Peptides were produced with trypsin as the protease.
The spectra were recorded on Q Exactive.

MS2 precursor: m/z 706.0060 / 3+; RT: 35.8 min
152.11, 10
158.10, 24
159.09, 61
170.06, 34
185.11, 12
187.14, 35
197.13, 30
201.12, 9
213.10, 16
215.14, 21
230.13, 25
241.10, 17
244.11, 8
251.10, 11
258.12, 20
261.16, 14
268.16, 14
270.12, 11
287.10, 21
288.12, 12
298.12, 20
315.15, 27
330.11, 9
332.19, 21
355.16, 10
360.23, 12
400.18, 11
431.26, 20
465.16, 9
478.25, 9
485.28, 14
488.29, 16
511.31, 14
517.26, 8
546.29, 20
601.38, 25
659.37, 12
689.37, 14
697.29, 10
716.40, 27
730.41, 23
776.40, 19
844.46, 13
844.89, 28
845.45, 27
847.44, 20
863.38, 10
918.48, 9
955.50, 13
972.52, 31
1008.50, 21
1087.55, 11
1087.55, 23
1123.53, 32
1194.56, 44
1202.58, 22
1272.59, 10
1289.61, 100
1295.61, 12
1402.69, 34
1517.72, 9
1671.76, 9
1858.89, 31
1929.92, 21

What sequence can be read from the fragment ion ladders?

Charge 3+ and m/z 706.0060 put the neutral mass of the precursor at 2114.996 Da.

y series, C-terminal residue first, counted from water plus a proton (19.018):
y? 360.23: +341.21 = a gap (residues unknown)
y? 488.29: +128.06 = Q
y? 601.38: +113.09 = L/I
y? 716.40: +115.02 = D
y? 844.46: +128.06 = Q
y? 972.52: +128.06 = Q
y? 1087.55: +115.03 = D
y? 1202.58: +115.03 = D
y? 1289.61: +87.03 = S
y? 1402.69: +113.08 = L/I
y? 1517.72: +115.03 = D
y? 1858.89: +341.17 = a gap (residues unknown)
y? 1929.92: +71.03 = A
Delta mass, final y ion to intact peptide (MH+): 186.08 = W

The b ions, taken from the N-terminus, build up from a proton (1.007):
b2 258.12: +257.11 = a gap that fits A + W, or E + Q (order open)
b3 315.15: +57.03 = G

Given the precursor mass, the b ion at 315.15 and the y ion at 1517.72 break bonds that are 284.14 apart: a gap that fits F + H, or Q + R (order open)

That gives WAG<gap 284.14>DLSDDQQDLQ<gap 341.21>; these steps do not settle the rest. Leu and Ile weigh the same, so both are written L.

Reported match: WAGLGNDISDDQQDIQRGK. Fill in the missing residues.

LGN accounts for the 284.14 gap (calc. 284.148).
RGK accounts for the 341.21 gap (calc. 341.218).
Total: 2114.998 Da calculated, 2114.996 Da from the precursor.

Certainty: 0.99
Annotation:
imm. W: 159.09
internal IS: 201.12
a(2)+: 230.13
b(2)+: 258.12
internal GND: 287.10
b(3)+: 315.15
y(3)+: 360.23
internal LGND: 400.18
y(8)-NH3++: 478.25
y(4)+: 488.29
y(5)+: 601.38
b(7)-NH3+: 697.29
y(6)+: 716.40
y(7)+: 844.46
y(15)++: 844.89
y(8)-NH3+: 955.50
y(8)+: 972.52
y(9)+: 1087.55
y(10)+: 1202.58
y(11)-NH3+: 1272.59
y(11)+: 1289.61
y(12)+: 1402.69
y(13)+: 1517.72
y(15)-NH3+: 1671.76
y(17)+: 1858.89
y(18)+: 1929.92
Probably co-isolated: LTADYDALDVANK [z=2] - b(2)+ 215.14, y(2)+ 261.16, y(3)+ 332.19, y(4)+ 431.26, y(5)+ 546.29, y(6)+ 659.37, y(7)+ 730.41, y(9)+ 1008.50, y(10)+ 1123.53, y(11)+ 1194.56, y(12)+ 1295.61